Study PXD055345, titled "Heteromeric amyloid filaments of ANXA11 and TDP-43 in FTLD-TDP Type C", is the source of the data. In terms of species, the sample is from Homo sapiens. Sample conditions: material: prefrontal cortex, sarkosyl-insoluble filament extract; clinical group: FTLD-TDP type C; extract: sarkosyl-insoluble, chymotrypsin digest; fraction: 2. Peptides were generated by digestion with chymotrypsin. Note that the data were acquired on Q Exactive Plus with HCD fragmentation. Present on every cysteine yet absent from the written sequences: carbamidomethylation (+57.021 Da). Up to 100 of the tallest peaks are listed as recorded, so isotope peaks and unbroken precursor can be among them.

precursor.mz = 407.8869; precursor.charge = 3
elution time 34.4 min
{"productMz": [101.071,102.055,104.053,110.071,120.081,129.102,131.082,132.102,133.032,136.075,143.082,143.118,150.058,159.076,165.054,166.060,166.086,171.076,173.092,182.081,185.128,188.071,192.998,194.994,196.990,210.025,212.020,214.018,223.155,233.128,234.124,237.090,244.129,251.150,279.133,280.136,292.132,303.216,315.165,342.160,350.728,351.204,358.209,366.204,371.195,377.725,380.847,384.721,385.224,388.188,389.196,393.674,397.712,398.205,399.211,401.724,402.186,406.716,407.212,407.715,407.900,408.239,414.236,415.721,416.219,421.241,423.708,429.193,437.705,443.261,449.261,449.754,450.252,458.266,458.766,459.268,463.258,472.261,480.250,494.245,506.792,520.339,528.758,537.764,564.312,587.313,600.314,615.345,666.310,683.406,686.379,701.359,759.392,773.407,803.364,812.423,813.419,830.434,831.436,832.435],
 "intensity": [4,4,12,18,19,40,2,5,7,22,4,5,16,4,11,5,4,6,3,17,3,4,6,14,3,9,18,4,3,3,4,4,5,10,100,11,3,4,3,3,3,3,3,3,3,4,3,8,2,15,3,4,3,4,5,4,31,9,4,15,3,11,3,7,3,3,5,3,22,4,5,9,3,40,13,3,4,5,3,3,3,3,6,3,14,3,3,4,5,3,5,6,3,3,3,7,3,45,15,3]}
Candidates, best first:
1. KDAKTAASGIPY, 0.99
PTMs: none
Theoretical neutral mass: 1220.6401 Da
Precursor error: -1.0 ppm
Share of listed intensity explained: 32%
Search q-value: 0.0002
Protein's organism: Homo sapiens
Assigned peaks: y1 182.08; y2 279.13; b2 244.13; b3 315.17; b4 443.26; b6 615.35; b7 686.38; b8 773.41; b9 830.43; b9++ 415.72; b10++ 472.26; b9-H2O 812.42; b10-H2O++ 463.26; immonium Y 136.08; y2 iso1 280.14; b9++ iso1 416.22; b9-H2O iso1 813.42; b9 iso1 831.44; b9 iso2 832.44